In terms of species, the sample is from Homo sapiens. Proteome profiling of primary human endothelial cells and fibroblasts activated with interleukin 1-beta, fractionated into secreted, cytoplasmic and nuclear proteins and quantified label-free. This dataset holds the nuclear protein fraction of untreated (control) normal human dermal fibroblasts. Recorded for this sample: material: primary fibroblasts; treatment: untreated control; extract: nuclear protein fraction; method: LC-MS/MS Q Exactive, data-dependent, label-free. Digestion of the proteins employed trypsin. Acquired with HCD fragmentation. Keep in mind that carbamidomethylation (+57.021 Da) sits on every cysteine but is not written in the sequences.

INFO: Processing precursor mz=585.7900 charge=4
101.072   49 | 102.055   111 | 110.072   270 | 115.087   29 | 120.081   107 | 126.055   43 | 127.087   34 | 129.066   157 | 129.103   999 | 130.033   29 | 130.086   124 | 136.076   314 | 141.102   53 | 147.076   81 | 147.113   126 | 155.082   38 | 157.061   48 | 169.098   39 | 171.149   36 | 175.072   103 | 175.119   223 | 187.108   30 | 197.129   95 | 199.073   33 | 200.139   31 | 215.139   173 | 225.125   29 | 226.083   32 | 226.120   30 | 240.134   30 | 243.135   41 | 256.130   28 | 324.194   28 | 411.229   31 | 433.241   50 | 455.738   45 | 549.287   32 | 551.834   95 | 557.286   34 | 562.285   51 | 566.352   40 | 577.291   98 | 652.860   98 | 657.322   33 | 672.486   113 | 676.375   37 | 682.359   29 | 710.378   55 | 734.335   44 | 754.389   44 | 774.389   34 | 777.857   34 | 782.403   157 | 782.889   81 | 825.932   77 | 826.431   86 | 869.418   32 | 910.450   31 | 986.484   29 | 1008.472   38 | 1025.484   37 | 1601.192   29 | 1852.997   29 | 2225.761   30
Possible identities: {"ELVSSSSSGSDSDSEVDKKLKR": 0.90}
Chemical formula: C94H162N28O41 | Calculated mass: 2339.1452 Da | Share of listed intensity explained: 23% | Cleavages seen: 7 of 21 | Organism: Homo sapiens
Peaks accounted for: 102.06: a1 | 175.12: y1 | 200.14: y3-NH3^2 | 215.14: a2 | 225.13: b2-H2O | 243.14: b2 | 324.19: b3-H2O | 411.23: b4-H2O | 551.83: y9^2 | 652.86: y11^2 | 672.49: y5 | 710.38: y12^2 | 782.40: y14^2